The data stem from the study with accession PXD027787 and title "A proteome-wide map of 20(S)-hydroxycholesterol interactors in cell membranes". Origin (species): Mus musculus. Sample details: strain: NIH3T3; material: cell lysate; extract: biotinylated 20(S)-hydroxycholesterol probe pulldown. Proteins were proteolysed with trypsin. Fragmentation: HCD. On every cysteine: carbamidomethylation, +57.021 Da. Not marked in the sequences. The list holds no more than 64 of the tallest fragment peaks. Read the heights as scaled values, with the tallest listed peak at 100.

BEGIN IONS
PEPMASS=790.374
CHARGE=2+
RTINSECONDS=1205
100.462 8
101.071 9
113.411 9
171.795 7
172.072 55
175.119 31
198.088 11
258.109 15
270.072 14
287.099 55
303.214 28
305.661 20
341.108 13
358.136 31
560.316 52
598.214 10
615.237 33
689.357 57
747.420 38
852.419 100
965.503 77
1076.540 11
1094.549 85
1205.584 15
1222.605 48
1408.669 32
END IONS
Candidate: (+43.01)-QDAQELYEAGEKR (80%)
Observed mass: 1578.733 Da
Fragment annotation: [(101.071, "imm(Q)"), (172.072, "b1"), (175.119, "y1"), (258.109, "int. QE"), (270.072, "b2-NH3"), (287.099, "b2"), (303.214, "y2"), (341.108, "b3-NH3"), (358.136, "b3"), (560.316, "y5"), (598.214, "b5-NH3"), (615.237, "b5"), (689.357, "y6"), (852.419, "y7"), (965.503, "y8"), (1076.540, "y9-H2O"), (1094.549, "y9"), (1205.584, "y10-NH3"), (1222.605, "y10"), (1408.669, "y12")]